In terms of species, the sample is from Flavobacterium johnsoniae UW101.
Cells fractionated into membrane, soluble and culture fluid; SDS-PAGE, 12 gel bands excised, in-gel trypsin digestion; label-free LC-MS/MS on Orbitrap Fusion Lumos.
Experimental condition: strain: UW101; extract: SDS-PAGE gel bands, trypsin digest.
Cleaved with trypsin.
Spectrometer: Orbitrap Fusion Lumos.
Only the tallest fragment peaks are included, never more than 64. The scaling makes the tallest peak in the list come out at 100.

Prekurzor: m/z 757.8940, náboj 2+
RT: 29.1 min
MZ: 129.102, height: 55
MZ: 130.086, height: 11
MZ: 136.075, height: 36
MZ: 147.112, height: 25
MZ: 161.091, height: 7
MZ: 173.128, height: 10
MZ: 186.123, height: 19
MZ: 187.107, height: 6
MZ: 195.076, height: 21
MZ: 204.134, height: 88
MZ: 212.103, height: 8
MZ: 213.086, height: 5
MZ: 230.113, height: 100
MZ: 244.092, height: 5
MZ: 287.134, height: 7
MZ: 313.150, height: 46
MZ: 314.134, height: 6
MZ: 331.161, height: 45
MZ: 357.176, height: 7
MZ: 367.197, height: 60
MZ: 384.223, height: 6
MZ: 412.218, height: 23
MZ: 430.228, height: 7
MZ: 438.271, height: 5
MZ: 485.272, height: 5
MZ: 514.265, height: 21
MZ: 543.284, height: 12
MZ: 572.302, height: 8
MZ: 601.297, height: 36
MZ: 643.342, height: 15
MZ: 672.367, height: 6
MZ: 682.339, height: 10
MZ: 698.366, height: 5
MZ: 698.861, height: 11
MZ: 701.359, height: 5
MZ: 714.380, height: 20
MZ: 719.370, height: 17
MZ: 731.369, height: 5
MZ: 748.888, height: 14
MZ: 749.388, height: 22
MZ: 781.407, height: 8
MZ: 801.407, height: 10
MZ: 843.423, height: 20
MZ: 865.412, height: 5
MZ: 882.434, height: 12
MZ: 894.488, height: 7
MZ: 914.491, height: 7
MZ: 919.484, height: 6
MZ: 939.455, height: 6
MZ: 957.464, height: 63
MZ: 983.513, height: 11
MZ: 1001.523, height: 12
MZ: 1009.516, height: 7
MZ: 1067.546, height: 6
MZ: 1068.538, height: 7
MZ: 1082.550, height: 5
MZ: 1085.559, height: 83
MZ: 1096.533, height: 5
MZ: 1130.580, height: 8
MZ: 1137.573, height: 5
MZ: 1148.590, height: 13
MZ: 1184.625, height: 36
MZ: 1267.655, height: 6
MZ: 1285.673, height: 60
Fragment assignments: 129.102 (y1-18); 130.086 (y1-17); 136.075 (Imm-Y); 147.112 (y1); 186.123 (y2-18); 187.107 (y2-17); 204.134 (y2); 212.103 (b2-18); 213.086 (b2-17); 230.113 (b2); 244.092 (int NE); 313.150 (b3-18); 314.134 (b3-17); 331.161 (b3); 357.176 (int NEL); 367.197 (y3); 412.218 (b4-18); 430.228 (b4); 485.272 (int KNEL); 514.265 (y4); 543.284 (y9^2); 601.297 (y5); 643.342 (y11^2); 672.367 (b6); 698.366 (y12-18^2); 698.861 (y12-17^2); 714.380 (y6); 748.888 (precursor-18^2); 749.388 (precursor-17^2); 801.407 (b7); 843.423 (y7); 914.491 (b8); 939.455 (y8-18); 957.464 (y8); 983.513 (b9-18); 1001.523 (b9); 1067.546 (y9-18); 1068.538 (y9-17); 1085.559 (y9); 1130.580 (b10-18); 1148.590 (b10); 1184.625 (y10); 1267.655 (y11-18); 1285.673 (y11)
Sequence: TQTVKNELSFYGK
How sure: 0.99
PTMs: none; Formula: C68H107N17O22; Source protein: Efflux transporter, RND family, MFP subunit (Fjoh_2732, A5FGB0); Taxon: Flavobacterium johnsoniae; Measured neutral mass: 1513.773 Da; Stretches of unproven order: T1-Q2
Apparently also in the isolation window: TSQNSELNNM[Oxidation]QDLVEDYKK (3+, m/z 758.01): 438.271 (y3); 682.339 (y5); 781.407 (y6); 894.488 (y7); 1009.516 (y8); 1137.573 (y9)